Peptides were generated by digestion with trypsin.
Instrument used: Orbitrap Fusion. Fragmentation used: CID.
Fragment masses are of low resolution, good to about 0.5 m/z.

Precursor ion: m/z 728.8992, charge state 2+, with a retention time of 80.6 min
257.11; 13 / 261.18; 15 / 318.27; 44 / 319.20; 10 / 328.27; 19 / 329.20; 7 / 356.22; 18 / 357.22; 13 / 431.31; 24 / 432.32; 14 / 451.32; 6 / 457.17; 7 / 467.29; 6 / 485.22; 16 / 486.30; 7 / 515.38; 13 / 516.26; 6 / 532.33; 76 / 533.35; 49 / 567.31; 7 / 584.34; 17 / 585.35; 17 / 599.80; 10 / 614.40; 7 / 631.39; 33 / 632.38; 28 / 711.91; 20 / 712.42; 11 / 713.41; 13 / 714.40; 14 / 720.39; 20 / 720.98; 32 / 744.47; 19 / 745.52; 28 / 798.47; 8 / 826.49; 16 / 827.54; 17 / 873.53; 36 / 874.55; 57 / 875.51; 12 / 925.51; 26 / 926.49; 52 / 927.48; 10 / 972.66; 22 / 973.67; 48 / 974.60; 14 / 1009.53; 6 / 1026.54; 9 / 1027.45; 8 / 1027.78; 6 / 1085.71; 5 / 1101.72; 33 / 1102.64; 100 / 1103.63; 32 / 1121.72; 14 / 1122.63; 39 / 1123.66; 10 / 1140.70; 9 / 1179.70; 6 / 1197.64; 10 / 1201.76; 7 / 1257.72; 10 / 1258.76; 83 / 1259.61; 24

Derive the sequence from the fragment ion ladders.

The precursor ion at m/z 728.8992 carries charge 2+, so its neutral mass is 1455.784 Da.

y series from the C-terminal end, starting value H2O + H+ (19.018):
y2 261.18: +242.16 = a gap that may be E + L/I, or K/Q + N (this step gives no order)
y3 318.27: +57.09 = G
y4 431.31: +113.04 = L/I
y5 532.33: +101.02 = T
y6 631.39: +99.06 = V
y7 744.47: +113.08 = L/I
y8 873.53: +129.06 = E
y9 972.66: +99.13 = V
y10 1101.72: +129.06 = E
y 1257.72: +156.00 = a gap that may be R, or G + V (this step gives no order)
Spacing between the final y ion and MH+: 199.07 = a gap that may be A + K/Q (this step gives no order)

b ladder from the N-terminus, baseline proton = 1.007:
b 257.11: +256.10 = a mass that would fit K/Q + K/Q
b 356.22: +99.11 = V
b 485.22: +129.00 = E
b 584.34: +99.12 = V
b 713.41: +129.07 = E
b 826.49: +113.08 = L/I
b 925.51: +99.02 = V
b 1026.54: +101.03 = T

Across the two ladders, b 257.11 to the complement of y 1257.72: 57.03 = G

So far the sequence reads [199.07]GVEVELVTLG[242.16], with masses in place of the unread parts. Leu and Ile weigh the same, so both are written L.

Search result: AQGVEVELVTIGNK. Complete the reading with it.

The gap of 199.07 is AQ, calculated 199.096.
The gap of 242.16 is NK, calculated 242.138.
The peptide's calculated mass is 1455.793 Da.

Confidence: 0.99
Fragment ions: {"532.33": "y5", "318.27": "y3", "1122.63": "b11-NH3", "873.53": "y8", "1101.72": "y10", "631.39": "y6", "925.51": "b9", "431.31": "y4", "972.66": "y9", "328.27": "a4", "744.47": "y7", "356.22": "b4", "584.34": "b6", "826.49": "b8", "485.22": "b5", "261.18": "y2", "1121.72": "b11-H2O", "257.11": "b3", "713.41": "b7", "515.38": "y5-NH3", "1257.72": "y12", "1123.66": "b11-NH3 iso1", "1026.54": "b10", "798.47": "a8", "614.40": "y6-NH3", "457.17": "a5", "567.31": "b6-NH3", "1179.70": "b12-NH3", "467.29": "b5-H2O", "1009.53": "b10-NH3"}